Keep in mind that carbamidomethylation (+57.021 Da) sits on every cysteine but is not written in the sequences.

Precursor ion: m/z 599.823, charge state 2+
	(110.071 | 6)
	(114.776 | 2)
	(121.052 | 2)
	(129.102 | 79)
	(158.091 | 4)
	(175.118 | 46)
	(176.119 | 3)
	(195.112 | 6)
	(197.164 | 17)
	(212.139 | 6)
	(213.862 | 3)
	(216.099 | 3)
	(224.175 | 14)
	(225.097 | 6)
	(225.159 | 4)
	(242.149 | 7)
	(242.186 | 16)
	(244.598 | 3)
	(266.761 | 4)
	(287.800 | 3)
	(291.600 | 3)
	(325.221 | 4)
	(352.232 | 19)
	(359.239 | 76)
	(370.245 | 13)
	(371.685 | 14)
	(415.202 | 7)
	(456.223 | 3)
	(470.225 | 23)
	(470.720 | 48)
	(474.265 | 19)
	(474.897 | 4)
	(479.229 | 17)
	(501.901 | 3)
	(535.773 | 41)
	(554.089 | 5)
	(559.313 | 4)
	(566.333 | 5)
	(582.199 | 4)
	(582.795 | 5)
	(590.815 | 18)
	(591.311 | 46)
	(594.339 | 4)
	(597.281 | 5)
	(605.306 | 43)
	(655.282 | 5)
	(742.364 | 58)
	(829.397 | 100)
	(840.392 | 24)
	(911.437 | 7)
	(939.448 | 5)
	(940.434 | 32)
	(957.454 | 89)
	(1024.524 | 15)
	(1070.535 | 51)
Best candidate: KLQSHMDALR
Confidence: 0.99
Close rivals: none close
Molecular formula: C50H87N17O15S
Monoisotopic mass: 1197.6288 Da
Neutral mass: 1197.631 Da
Order not shown by the fragments: none
Peak annotations: y1 at 175.118 | y3 at 359.239 | y4 at 474.265 | y5 at 605.306 | y6 at 742.364 | y6^2 at 371.685 | y7 at 829.397 | y7^2 at 415.202 | y8 at 957.454 | y8^2 at 479.229 | y9 at 1070.535 | y9^2 at 535.773 | b2 at 242.186 | b3 at 370.245 | b5 at 594.339 | b8 at 911.437 | b8^2 at 456.223 | b9 at 1024.524 | y1-NH3 at 158.091 | y8-H2O at 939.448 | y8-NH3 at 940.434 | y8-H2O^2 at 470.225 | y8-NH3^2 at 470.720 | b2-H2O at 224.175 | b2-NH3 at 225.159 | b3-H2O at 352.232 | precursor-H2O^2 at 590.815 | precursor-NH3^2 at 591.311 | QS internal at 216.099 | SH internal at 225.097 | LQ internal at 242.149 | imm. H at 110.071

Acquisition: This one is from Homo sapiens. Frag. method: HCD.